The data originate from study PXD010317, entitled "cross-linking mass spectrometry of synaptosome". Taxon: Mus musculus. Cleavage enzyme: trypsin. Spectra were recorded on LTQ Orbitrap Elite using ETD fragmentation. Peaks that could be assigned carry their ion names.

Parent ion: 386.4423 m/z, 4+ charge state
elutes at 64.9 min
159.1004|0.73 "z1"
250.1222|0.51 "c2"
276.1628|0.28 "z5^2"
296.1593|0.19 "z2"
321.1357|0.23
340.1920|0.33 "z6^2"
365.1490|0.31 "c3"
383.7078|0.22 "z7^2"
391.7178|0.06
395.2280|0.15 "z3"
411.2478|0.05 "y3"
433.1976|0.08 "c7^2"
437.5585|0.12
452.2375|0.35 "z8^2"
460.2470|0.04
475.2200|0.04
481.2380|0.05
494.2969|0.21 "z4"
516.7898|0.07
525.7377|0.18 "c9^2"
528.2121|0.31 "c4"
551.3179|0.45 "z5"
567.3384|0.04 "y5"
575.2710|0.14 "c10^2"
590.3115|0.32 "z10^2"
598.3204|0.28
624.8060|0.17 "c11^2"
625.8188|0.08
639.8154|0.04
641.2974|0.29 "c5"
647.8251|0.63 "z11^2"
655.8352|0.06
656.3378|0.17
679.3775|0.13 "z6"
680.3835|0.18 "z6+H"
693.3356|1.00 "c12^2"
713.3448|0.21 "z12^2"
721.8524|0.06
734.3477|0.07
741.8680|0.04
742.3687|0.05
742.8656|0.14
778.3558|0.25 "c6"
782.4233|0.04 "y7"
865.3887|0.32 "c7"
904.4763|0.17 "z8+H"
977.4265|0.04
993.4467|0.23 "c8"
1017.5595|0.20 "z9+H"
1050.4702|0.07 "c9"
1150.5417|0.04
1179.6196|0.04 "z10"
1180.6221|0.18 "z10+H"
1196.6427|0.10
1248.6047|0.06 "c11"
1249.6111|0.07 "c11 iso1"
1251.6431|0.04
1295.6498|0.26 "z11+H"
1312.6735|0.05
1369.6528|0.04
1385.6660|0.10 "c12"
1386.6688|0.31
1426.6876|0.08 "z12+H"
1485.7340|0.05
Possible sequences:
1) TMDYLHSQGVVHR (confidence 99%)
Monoisotopic mass: 1541.7409 Da
Matched intensity: 81%
Cleavages seen: 12 of 12
Protein: Ribosomal protein S6 kinase alpha-2 (Rps6ka2, Q9WUT3)